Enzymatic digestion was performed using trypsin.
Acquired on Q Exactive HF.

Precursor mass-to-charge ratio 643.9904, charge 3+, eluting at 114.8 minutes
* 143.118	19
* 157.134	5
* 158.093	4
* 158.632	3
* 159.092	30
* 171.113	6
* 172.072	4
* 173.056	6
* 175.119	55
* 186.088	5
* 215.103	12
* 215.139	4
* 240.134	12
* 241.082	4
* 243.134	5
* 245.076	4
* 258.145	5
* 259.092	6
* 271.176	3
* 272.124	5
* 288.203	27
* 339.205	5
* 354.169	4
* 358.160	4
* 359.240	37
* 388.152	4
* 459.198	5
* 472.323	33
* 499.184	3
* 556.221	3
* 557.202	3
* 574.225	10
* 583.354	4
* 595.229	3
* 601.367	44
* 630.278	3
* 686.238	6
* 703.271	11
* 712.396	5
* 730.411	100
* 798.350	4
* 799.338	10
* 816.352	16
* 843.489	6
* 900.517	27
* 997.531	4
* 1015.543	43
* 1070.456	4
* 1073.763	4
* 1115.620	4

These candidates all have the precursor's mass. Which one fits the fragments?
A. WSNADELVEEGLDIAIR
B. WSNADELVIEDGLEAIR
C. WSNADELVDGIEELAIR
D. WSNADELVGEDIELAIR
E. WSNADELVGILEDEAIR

C = WSNADELVDGIEELAIR.

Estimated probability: 99%
Fragment ions: 143.12 (int GI-28); 158.09 (y(1)-17); 159.09 (imm W); 171.11 (int GI); 173.06 (int DG); 175.12 (y(1)); 186.09 (int NA); 215.10 (int VD); 215.14 (int EL-28); 241.08 (int EE-18); 243.13 (int EL); 245.08 (int DE); 259.09 (int EE); 271.18 (y(2)-17); 272.12 (int VDG); 288.20 (y(2)); 358.16 (int DEL); 359.24 (y(3)); 459.20 (b(4)); 472.32 (y(4)); 556.22 (b(5)-18); 557.20 (b(5)-17); 574.23 (b(5)); 583.35 (y(5)-18); 601.37 (y(5)); 686.24 (b(6)-17); 703.27 (b(6)); 712.40 (y(6)-18); 730.41 (y(6)); 816.35 (b(7)); 843.49 (y(7)); 900.52 (y(8)); 997.53 (y(9)-18); 1015.54 (y(9))